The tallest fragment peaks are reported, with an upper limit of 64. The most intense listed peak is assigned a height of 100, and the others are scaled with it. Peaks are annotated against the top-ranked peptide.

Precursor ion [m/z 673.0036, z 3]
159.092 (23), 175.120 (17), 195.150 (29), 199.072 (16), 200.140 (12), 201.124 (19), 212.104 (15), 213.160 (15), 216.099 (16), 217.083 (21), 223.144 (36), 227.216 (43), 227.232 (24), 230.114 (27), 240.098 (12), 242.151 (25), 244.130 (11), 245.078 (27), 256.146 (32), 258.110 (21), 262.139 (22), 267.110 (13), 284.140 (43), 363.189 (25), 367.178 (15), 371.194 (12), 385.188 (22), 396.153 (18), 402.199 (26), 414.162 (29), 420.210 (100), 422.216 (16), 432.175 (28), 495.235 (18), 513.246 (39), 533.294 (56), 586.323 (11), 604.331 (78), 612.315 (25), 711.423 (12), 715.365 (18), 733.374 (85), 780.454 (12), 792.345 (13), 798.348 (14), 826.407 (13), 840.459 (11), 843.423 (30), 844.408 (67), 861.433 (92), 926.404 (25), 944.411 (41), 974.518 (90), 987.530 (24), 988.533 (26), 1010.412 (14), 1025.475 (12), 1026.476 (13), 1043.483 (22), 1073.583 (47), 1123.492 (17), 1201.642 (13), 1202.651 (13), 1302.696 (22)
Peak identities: 262.139 (y2 +DK), 363.189 (y3 +T), 420.210 (y4 +G), 533.294 (y5 +L), 604.331 (y6 +A), 733.374 (y7 +E), 861.433 (y8 +Q), 974.518 (y9 +L), 1073.583 (y10 +V), 1201.642 (y11 +Q), 1302.696 (y12 +T), 216.099 (b3 +AGS), 432.175 (b5 +SE), 944.411 (b9), 1043.483 (b10 +V), 244.130 (y2-H2O), 402.199 (y4-H2O), 586.323 (y6-H2O), 715.365 (y7-H2O), 843.423 (y8-H2O), 844.408 (y8-NH3), 422.216 (y8-H2O++), 414.162 (b5-H2O), 798.348 (b8-H2O), 926.404 (b9-H2O), 1025.475 (b10-H2O), 199.072 (int SE-H2O), 212.104 (int TQ-H2O), 213.160 (int VL), 217.083 (int SE), 230.114 (int TQ), 240.098 (int QE-H2O), 242.151 (int LQ), 256.146 (int PW-CO), 258.110 (int QE), 284.140 (int PW), 367.178 (int PWT-H2O), 371.194 (int LQE), 385.188 (int PWT), 513.246 (int PWTQ), 612.315 (int PWTQV), 159.092 (W immonium), 1026.476 (b10-H2O M+1), 1202.651 (y11 M+1)
First choice: AGSSEPWTQVLQEALGTDK (confidence 99%)
Precursor error: +4.4 ppm; Source protein: Angiotensin-converting enzyme (ace, E7FFA5); Taxon: Danio rerio; Observed mass: 2015.989 Da

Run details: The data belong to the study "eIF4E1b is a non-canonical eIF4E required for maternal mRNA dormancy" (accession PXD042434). Sample species: Danio rerio. The digest was prepared with trypsin. Frag. method: HCD.